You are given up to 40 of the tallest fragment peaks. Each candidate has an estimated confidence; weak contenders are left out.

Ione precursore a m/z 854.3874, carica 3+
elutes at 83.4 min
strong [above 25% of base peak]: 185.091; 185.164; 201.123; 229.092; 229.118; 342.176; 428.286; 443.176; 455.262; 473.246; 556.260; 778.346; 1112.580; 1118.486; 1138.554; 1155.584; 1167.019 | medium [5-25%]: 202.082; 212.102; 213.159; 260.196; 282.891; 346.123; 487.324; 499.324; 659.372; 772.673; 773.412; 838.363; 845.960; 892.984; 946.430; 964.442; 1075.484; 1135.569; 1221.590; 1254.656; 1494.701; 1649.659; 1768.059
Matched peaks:
201.123 a2+
229.118 b2+
260.196 y2+
346.123 SEE internal
443.176 PSEE internal
487.324 y4+
556.260 PSEEI internal
659.372 y6+
773.412 y7+
778.346 y21+++
1118.486 y10+
1167.019 y21++
1649.659 y15+
Call: DIPSEEIKTGEEDDDDNGDNLLK
ID confidence: 0.90
Could also be: none in contention
PTMs: none
Chemical formula: C104H165N27O48
Theoretical neutral mass: 2560.1300 Da
Intensity explained: 37%
Bonds covered: 7 of 22
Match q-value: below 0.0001
Protein match: THO complex 1 (THOC1, A0A671Y1A4)
Location: 573-595
Precursor neutral mass: 2560.140 Da
Order not fixed by the main ion series: D1-I2, P3-K8, T9-D13, G18-D19, N20-L21, L22-K23

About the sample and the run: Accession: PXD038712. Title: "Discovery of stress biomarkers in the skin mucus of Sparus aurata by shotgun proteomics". Organism of origin: Sparus aurata. Conditions of this sample: material: skin mucus; treatment: hypoxia. Protease for the digest: trypsin. Which instrument? Q Exactive.